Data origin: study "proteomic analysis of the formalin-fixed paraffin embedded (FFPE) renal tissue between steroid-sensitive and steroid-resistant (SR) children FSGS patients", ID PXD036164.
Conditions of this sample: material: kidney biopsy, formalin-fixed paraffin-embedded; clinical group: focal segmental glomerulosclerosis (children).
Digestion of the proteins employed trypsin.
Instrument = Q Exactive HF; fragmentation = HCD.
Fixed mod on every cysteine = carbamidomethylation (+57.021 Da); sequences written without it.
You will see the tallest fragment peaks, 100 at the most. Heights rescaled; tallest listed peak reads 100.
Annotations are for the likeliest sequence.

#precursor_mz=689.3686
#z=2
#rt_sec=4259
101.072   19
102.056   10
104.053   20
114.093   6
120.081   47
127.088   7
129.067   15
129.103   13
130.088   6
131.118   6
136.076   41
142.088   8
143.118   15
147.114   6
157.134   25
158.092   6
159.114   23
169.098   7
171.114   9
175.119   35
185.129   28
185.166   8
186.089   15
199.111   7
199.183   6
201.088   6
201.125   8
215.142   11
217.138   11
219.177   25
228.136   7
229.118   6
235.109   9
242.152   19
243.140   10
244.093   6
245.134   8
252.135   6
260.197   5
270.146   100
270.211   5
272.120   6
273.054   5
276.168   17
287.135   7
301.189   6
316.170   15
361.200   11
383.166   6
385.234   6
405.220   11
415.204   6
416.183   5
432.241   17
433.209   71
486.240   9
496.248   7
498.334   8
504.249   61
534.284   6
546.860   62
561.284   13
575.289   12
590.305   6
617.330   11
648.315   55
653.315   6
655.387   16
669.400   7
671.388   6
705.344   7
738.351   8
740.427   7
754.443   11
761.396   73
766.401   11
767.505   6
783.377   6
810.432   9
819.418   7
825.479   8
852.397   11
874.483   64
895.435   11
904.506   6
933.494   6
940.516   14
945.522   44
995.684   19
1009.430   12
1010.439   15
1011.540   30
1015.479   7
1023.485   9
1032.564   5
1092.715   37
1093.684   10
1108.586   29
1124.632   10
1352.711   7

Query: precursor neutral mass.
The expression (m/z − 1.00728) × 2 evaluates to 1376.723 Da.

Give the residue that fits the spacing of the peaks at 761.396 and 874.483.
Gap 113.087: leucine or isoleucine (L/I), residue mass 113.084.

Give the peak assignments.
270.15 is b2; 761.40 is y6; 433.21 is b3; 874.48 is y7; 504.25 is b4; 648.32 is y5; 945.52 is y8; 136.08 is imm Y; 175.12 is y1; 1108.59 is y9; 185.13 is int. AI; 157.13 is int. AI-CO; 242.15 is a2; 101.07 is imm Q; 432.24 is y3; 561.28 is y4; 617.33 is b5; 361.20 is y2; 405.22 is a3; 102.06 is imm E; 235.11 is int. YA; 486.24 is b4-H2O; 201.13 is int. IS; 142.09 is b1; 252.14 is b2-H2O; 201.09 is int. EA; 114.09 is a1; 415.20 is b3-H2O; 158.09 is y1-NH3; 416.18 is b3-NH3

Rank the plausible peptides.
(fo)-LQYAIISEAWR
Estimated probability: 85%
Alternative assignments: nothing close

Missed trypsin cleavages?
None present.

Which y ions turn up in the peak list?
y1, y2, y3, y4, y5, y6, y7, y8 and y9.

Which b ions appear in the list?
b1, b2, b3, b4 and b5.

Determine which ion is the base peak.
m/z 270.146 is labelled b2, which refers to the first 2 residues (LQ), charge 1+.